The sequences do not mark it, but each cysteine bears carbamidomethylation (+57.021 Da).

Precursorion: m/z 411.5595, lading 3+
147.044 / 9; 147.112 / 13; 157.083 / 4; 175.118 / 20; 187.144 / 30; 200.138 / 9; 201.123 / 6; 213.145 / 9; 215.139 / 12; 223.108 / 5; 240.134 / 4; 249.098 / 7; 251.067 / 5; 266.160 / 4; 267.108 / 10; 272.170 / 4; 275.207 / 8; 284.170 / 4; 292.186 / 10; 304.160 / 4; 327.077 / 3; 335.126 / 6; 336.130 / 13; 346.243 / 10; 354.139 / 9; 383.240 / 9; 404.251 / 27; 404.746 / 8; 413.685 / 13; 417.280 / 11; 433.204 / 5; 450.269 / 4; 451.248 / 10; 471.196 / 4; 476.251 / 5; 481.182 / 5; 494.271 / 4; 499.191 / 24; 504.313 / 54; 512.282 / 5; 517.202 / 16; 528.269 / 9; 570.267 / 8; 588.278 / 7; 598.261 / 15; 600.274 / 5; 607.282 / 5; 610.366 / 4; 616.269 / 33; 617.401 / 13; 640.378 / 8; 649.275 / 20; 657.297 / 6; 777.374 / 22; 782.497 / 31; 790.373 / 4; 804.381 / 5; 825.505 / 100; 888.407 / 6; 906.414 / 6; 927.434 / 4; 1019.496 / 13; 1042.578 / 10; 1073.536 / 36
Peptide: EHSYVLSAAKK (0.99)
Mods: none
Calculated mass: 1231.6561 Da
Explained intensity: 31%
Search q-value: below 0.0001
Protein match: Zinc finger protein 185 (ZNF185, O15231)
Assigned peaks: 504.313 [y5], 616.269 [b5], 499.191 [b4-H2O], 517.202 [b4], 598.261 [b5-H2O], 336.130 [b3-H2O], 617.401 [y6], 147.112 [y1], 417.280 [y4], 267.108 [b2], 346.243 [y3], 354.139 [b3], 275.207 [y2], 249.098 [b2-H2O], 588.278 [a5]

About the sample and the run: Organism(s): Homo sapiens. Observational proteomic study comparing podocyte proteins in laser-microdissected glomeruli from kidney biopsies of adults with minimal change disease and primary focal segmental glomerulosclerosis against membranous nephropathy (proteinuric control) and time-zero kidney transplant biopsies (nonproteinuric control). Each case was processed and analysed separately by label-free LC-MS/MS. Recorded for this sample: material: kidney glomeruli (laser-microdissected, FFPE biopsy); clinical group: membranous nephropathy. Protease used: trypsin. Acquired on Q Exactive.